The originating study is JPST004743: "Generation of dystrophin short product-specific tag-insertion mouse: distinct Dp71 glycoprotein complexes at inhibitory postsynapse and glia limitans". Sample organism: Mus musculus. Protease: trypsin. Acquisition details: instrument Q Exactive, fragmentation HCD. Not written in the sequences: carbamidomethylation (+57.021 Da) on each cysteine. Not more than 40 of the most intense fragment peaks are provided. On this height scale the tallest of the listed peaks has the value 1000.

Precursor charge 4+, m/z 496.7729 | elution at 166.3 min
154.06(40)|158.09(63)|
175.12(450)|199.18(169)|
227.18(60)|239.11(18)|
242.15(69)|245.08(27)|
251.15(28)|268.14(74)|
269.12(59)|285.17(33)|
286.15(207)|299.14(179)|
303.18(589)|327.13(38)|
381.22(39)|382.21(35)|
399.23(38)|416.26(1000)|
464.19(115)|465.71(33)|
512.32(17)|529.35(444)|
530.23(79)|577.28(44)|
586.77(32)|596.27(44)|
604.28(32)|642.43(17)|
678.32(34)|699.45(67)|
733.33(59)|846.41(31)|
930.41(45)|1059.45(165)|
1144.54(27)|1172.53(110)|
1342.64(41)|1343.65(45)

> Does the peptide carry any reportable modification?
No.

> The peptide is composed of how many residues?
The peptide is 16 residues long.

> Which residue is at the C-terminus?
Arginine, R.

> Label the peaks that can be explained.
158.09	y1-NH3
175.12	y1
199.18	internal LI-CO
227.18	internal LI
239.11	internal TH
242.15	internal LQ
245.08	internal DE
251.15	internal HL
285.17	y2-H2O
286.15	y2-NH3
299.14	a2
303.18	y2
327.13	b2
399.23	y3-NH3
416.26	y3
464.19	b3
465.71	b7^2
512.32	y4-NH3
529.35	y4
530.23	b8^2
577.28	b4
586.77	b9^2
642.43	y5
678.32	b5
699.45	y6
930.41	b7
1059.45	b8
1144.54	a9
1172.53	b9
1342.64	b11
1343.65	b11 13C

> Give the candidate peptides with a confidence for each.
YYHLTHDELIGLLLQR
Est. probability: 99%

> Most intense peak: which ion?
The peak at m/z 416.26 is y3: the last 3 residues (LQR), charge 1+.

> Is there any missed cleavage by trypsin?
No site was missed.

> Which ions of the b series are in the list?
b2, b3, b4, b5, b7, b8, b9 and b11.

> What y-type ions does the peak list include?
y1, y2, y3, y4, y5 and y6.